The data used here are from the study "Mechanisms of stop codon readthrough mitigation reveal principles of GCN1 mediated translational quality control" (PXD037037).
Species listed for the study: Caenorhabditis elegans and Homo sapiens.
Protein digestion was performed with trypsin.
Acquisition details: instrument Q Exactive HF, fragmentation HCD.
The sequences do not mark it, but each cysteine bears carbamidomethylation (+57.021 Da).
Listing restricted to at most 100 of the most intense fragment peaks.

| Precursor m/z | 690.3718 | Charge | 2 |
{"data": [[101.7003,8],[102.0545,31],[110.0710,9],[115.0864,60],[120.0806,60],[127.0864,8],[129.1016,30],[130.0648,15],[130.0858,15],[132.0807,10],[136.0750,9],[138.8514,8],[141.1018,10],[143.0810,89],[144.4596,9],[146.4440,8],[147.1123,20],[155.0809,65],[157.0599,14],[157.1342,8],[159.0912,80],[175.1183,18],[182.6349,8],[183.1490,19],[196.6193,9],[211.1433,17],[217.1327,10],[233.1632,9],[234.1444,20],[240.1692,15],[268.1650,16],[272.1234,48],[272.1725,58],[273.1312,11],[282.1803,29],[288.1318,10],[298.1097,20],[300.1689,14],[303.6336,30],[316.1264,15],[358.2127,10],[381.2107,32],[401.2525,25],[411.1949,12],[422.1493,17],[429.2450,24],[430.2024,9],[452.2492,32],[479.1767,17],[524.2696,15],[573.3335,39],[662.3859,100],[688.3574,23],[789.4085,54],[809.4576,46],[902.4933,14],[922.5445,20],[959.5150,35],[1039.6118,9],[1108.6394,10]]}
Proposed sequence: AAEWLFPLAFSK (confidence 0.99)
Elemental formula: C69H98N14O16 | Monoisotopic mass: 1378.7285 Da | Error: +0.4 ppm | Matched intensity: 58% | Bond coverage: 9 of 11 | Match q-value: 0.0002 | Organism: Homo sapiens
What each peak is:
ion	m/z
y1	147.1123
y2	234.1444
y3	381.2107
y4	452.2492
y6	662.3859
y7	809.4576
y8	922.5445
b2	143.0810
b3	272.1234
y1-H2O	129.1016
y1-NH3	130.0858
a2	115.0864
int PL-CO	183.1490
int PL	211.1433
int WL-CO	272.1725
int PLA	282.1803
int EW-CO	288.1318
int WL	300.1689
int EW	316.1264
int LFP	358.2127
immonium E	102.0545
immonium F	120.0806
immonium W	159.0912